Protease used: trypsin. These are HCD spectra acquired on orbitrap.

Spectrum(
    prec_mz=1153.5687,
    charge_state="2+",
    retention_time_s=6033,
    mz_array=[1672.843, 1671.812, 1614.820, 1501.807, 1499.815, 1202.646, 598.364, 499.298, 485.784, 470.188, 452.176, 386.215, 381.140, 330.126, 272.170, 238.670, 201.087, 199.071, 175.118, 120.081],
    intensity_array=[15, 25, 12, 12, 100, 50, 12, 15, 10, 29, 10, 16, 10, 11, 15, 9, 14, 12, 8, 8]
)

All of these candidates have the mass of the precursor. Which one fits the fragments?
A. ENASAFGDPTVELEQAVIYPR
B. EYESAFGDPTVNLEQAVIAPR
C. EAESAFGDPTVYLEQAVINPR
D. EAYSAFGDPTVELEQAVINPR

EAESAFGDPTVYLEQAVINPR (C).

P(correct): 0.99
Peak labels: 120.081: imm. F; 175.118: y_1; 201.087: b_2; 272.170: y_2; 330.126: b_3; 386.215: y_3; 470.188: b_5-H2O; 499.298: y_4; 598.364: y_5; 1202.646: y_10; 1499.815: y_13; 1614.820: y_14